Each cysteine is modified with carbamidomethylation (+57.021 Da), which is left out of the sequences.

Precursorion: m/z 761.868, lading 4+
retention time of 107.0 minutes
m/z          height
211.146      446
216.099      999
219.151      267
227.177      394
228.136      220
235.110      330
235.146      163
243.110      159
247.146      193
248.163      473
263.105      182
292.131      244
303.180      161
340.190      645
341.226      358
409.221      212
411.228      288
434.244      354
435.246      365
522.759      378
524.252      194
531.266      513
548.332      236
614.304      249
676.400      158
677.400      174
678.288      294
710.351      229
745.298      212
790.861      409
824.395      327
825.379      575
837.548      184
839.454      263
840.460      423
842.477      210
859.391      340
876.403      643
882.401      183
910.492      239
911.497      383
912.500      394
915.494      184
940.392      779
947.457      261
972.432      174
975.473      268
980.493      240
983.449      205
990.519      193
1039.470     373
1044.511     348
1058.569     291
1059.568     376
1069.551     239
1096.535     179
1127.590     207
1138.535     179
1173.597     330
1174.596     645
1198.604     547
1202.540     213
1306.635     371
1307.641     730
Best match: LLNIKNDEEEPLEASFYVDFM(ox)NNQR
How sure: 0.90
PTMs: oxidation on M21; Molecular formula: C133H202N34O46S; Matched intensity: 32%; Cleavages seen: 10 of 24; Precursor neutral mass: 3043.443 Da; Order not fixed by the main ion series: I4-E9, P11-F16, F20-M21, Q24-R25
Peak assignments: b2 227.177, y2 303.180, internal EPL 340.190, b3 341.226, internal PLEA 411.228, y4 531.266, y5-CH4SO 614.304, y6 825.379, y7-CH4SO 876.403, y7 940.392, y8-CH4SO 975.473, y8 1039.470, b18-NH3^2 1044.511, b9 1069.551, y9-CH4SO 1138.535, b10 1198.604, y9 1202.540

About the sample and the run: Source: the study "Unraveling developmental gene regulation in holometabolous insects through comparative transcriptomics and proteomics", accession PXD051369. The origin of the sample is Bombyx mori. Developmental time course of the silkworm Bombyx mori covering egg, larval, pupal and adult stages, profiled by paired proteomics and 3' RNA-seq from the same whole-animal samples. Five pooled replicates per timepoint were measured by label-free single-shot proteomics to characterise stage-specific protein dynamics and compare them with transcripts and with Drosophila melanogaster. Protein digestion was performed with trypsin. The measurements used Orbitrap Exploris 480 as the mass spectrometer and HCD for fragmentation.